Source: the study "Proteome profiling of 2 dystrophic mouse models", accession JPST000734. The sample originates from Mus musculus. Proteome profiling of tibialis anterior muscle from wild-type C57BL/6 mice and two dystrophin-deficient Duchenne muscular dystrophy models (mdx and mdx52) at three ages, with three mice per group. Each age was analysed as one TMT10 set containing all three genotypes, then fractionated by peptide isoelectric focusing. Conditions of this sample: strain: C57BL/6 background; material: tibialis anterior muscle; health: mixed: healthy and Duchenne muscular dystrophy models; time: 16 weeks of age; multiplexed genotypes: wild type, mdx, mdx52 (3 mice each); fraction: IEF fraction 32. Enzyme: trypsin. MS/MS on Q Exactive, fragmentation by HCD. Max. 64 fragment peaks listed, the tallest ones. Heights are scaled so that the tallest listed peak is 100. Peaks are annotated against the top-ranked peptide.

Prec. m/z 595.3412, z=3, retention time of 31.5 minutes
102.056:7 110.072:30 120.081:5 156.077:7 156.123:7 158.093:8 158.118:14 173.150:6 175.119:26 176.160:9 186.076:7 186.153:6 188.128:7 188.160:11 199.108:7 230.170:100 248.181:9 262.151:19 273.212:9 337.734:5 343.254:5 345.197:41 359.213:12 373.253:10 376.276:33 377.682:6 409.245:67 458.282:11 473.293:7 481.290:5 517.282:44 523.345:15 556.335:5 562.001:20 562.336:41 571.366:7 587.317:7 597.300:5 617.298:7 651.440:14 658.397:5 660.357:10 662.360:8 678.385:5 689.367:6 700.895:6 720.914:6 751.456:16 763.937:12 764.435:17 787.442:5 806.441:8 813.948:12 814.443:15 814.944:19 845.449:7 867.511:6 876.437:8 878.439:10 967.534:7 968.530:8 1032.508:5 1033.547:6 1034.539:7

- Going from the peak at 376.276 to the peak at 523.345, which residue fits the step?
  Spacing 147.069 -> phenylalanine (F), residue mass 147.068.

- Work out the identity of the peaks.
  [(230.170, "whole tag"), (409.245, "b(3)^2"), (517.282, "b(5)^2"), (345.197, "b(1)"), (376.276, "y(1)"), (751.456, "y(3)"), (523.345, "y(2)"), (968.530, "y(5) isotope"), (967.534, "y(5)"), (689.367, "internal K[TMT6plex]DTD"), (120.081, "imm F")]

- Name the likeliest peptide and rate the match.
  1. [TMT6plex]-DK[TMT6plex]DTDK[Succinyl]FK[TMT6plex] (confidence 90%)

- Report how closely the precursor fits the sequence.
  Against the calculated m/z of 595.3397, the error is +2.6 ppm.

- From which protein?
  Eukaryotic translation initiation factor 4H (Eif4h, Q9WUK2), residues 75 to 82; number of other genes with the same peptide: 1.

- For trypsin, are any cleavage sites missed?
  The enzyme failed to cut after K2, giving a count of 1.